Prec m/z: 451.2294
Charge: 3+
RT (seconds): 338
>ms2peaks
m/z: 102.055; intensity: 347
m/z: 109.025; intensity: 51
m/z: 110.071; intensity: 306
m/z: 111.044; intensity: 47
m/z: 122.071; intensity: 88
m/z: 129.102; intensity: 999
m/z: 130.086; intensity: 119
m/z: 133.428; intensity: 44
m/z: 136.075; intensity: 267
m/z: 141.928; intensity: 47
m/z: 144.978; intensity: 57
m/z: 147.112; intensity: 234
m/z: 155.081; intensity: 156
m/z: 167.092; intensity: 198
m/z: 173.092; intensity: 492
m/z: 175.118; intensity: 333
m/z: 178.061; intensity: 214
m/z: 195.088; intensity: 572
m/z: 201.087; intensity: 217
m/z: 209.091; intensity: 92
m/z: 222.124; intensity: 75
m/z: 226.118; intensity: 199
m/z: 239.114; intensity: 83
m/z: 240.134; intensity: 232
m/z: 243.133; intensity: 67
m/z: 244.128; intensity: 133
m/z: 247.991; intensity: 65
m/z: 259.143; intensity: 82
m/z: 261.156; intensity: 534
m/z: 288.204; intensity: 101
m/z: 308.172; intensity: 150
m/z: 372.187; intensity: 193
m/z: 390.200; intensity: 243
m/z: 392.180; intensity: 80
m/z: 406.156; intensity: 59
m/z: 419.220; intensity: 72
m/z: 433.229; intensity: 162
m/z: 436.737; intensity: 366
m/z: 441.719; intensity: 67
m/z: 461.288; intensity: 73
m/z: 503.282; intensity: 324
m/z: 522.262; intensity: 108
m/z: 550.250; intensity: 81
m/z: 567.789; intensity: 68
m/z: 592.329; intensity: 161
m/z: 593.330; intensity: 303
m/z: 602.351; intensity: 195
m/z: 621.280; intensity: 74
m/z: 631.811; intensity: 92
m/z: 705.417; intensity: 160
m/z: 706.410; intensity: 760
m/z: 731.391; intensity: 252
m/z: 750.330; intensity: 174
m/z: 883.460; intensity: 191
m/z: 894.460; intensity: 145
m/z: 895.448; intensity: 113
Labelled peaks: y1 = 147.112, y2 = 261.156, y3 = 390.200, y4 = 503.282, y5 = 602.351, y6 = 731.391, y7 = 894.460, b2 = 201.087, b5 = 621.280, b6 = 750.330, y1-H2O = 129.102, y1-NH3 = 130.086, y2-NH3 = 244.128, y3-H2O = 372.187, y9-NH3(2+) = 567.789, y10-H2O(2+) = 631.811, a2 = 173.092, YEV internal = 392.180, EEKY internal = 550.250, imm(E) = 102.055, imm(Y) = 136.075
Top hit: AEEKYEVLENK
Confidence: 99%
Elemental formula: C59H94N14O22 | Mass error: -0.3 ppm | Intensity explained: 47% | Bond coverage: 8 of 10 | Order taken from the database: A1-E2, E3-K4

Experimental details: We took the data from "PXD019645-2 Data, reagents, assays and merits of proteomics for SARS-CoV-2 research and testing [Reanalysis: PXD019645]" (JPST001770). For digestion, trypsin was used. MS instrument: Orbitrap Fusion Lumos.